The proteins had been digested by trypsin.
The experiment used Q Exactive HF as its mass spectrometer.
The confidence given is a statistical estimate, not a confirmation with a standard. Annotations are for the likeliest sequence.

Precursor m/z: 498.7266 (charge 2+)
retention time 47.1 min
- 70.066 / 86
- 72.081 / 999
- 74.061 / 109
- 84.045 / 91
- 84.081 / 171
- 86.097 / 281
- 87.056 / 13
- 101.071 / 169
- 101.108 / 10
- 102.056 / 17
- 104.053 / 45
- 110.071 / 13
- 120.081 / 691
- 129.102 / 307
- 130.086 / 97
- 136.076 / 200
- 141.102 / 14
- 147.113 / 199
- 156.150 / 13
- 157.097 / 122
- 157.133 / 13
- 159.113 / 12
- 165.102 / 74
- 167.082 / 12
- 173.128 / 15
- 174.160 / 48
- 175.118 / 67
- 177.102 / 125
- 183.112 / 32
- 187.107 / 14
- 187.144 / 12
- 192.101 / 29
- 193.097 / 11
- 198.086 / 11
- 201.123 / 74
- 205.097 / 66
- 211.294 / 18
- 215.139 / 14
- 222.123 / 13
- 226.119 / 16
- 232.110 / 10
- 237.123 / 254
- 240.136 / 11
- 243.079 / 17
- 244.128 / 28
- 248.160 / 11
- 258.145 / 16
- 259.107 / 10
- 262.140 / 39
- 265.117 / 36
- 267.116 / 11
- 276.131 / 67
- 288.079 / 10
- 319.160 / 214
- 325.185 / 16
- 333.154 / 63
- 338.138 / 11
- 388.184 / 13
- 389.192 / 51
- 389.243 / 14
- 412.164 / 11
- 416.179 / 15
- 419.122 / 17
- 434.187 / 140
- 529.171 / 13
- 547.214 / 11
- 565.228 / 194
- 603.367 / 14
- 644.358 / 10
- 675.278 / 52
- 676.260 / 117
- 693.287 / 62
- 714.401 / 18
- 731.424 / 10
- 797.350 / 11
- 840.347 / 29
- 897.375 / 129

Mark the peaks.
72.081 -> imm(V) | 84.045 -> imm(Q-NH3) | 84.081 -> imm(K-NH3) | 101.071 -> imm(Q) | 101.108 -> imm(K) | 104.053 -> imm(M) | 120.081 -> imm(F) | 129.102 -> a2 | 130.086 -> y1-NH3 | 147.113 -> y1 | 157.097 -> b2 | 177.102 -> internal-GF-CO | 205.097 -> internal-GF | 244.128 -> y2-H2O | 262.140 -> y2 | 319.160 -> y3 | 333.154 -> internal-GFQ | 338.138 -> y6-H2O++ | 412.164 -> y7-NH3++ | 416.179 -> y4-H2O | 419.122 -> internal-MDGD | 434.187 -> y4 | 547.214 -> y5-H2O | 565.228 -> y5 | 675.278 -> y6-H2O | 676.260 -> y6-NH3 | 693.287 -> y6 | 840.347 -> y7 | 897.375 -> y8

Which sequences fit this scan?
VGFQMDGDK (0.99)

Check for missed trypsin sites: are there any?
Missed sites: 0.